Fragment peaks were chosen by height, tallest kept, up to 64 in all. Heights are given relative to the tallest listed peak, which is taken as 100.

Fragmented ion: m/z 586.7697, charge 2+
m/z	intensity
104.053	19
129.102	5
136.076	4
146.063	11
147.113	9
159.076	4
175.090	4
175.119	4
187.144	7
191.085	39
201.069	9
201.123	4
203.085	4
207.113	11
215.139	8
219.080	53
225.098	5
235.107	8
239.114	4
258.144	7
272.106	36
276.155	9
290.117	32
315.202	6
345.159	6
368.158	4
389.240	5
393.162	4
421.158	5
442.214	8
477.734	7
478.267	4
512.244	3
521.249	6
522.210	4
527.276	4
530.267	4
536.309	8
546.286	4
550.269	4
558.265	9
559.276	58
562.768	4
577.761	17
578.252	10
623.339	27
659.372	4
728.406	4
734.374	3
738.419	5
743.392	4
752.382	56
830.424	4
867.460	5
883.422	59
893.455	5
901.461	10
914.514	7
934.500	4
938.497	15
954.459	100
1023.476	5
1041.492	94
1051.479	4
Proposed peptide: MSAMESFIEK (0.99)
Modifications: none
Calculated monoisotopic mass: 1171.5253 Da
Annotated peaks:
104.053	19	imm M
129.102	5	y1-H2O
136.076	4	unassigned
146.063	11	unassigned
147.113	9	y1
159.076	4	SA internal
175.090	4	AM-CO internal
175.119	4	unassigned
187.144	7	unassigned
191.085	39	a2
201.069	9	b2-H2O
201.123	4	unassigned
203.085	4	AM internal
207.113	11	SF-CO internal
215.139	8	unassigned
219.080	53	b2
225.098	5	unassigned
235.107	8	SF internal
239.114	4	unassigned
258.144	7	y2-H2O
272.106	36	b3-H2O
276.155	9	y2
290.117	32	b3
315.202	6	unassigned
345.159	6	unassigned
368.158	4	unassigned
389.240	5	y3
393.162	4	a4
421.158	5	b4
442.214	8	y7 2+
477.734	7	y8 2+
478.267	4	unassigned
512.244	3	y9-H2O 2+
521.249	6	y9 2+
522.210	4	unassigned
527.276	4	unassigned
530.267	4	unassigned
536.309	8	y4
546.286	4	unassigned
550.269	4	unassigned
558.265	9	unassigned
559.276	58	unassigned
562.768	4	unassigned
577.761	17	precursor-H2O 2+
578.252	10	precursor-NH3 2+
623.339	27	y5
659.372	4	unassigned
728.406	4	unassigned
734.374	3	y6-H2O
738.419	5	unassigned
743.392	4	unassigned
752.382	56	y6
830.424	4	unassigned
867.460	5	unassigned
883.422	59	y7
893.455	5	unassigned
901.461	10	unassigned
914.514	7	unassigned
934.500	4	unassigned
938.497	15	unassigned
954.459	100	y8
1023.476	5	y9-H2O
1041.492	94	y9
1051.479	4	unassigned

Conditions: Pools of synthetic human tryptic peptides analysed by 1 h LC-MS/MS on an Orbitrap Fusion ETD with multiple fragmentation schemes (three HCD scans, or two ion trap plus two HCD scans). Sample conditions: run type: standard. Ion dissociation was performed by HCD. The peptides are synthetic standards.